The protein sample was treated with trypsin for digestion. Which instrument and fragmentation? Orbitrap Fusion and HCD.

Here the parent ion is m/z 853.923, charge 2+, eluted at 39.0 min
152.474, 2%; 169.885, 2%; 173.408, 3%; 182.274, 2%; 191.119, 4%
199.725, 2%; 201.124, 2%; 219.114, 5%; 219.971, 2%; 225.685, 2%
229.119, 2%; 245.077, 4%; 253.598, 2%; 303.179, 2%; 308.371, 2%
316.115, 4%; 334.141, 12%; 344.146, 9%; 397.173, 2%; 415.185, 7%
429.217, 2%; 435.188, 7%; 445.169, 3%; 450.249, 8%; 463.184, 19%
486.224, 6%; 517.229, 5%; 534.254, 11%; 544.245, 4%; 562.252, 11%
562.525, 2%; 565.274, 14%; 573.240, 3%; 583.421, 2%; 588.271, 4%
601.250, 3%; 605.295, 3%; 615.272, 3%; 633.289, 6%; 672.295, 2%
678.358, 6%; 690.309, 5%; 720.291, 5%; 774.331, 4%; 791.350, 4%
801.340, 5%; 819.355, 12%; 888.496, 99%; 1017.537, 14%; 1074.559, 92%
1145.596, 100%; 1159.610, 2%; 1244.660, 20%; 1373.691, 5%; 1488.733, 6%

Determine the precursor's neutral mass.
1705.831 Da, found by subtracting 1.00728 from the m/z and multiplying the difference by 2.

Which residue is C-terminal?
The residue is arginine (R).

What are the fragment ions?
303.179 is y3 +AGR, 450.249 is y4 +F, 565.274 is y5 +D, 678.358 is y6 +I, 888.496 is y8 +PL, 1017.537 is y9 +E, 1074.559 is y10 +G, 1145.596 is y11 +A, 1244.660 is y12 +V, 1488.733 is y14 +DE, 219.114 is b2 +FA, 334.141 is b3 +D, 463.184 is b4 +E, 562.252 is b5 +V, 633.289 is b6 +A, 690.309 is b7 +G, 819.355 is b8 +E, 445.169 is b4-H2O, 544.245 is b5-H2O, 615.272 is b6-H2O, 672.295 is b7-H2O, 801.340 is b8-H2O, 191.119 is a2, 435.188 is a4, 534.254 is a5, 605.295 is a6, 201.124 is int. EV-CO, 229.119 is int. EV, 245.077 is int. DE, 316.115 is int. ADE, 344.146 is int. DEV, 415.185 is int. ADEV

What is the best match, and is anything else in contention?
FADEVAGEPLIDFAGR [very high, 99%]

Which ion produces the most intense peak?
The peak at m/z 1145.596 is the ion y11, which here means the last 11 residues (AGEPLIDFAGR), charge 1+.

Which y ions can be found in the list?
y3, y4, y5, y6, y8, y9, y10, y11, y12 and y14.

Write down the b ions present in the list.
b2, b3, b4, b5, b6, b7 and b8.

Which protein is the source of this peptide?
NADH-quinone oxidoreductase (nqo3, A0A0D8FYQ4), residues 162 to 177.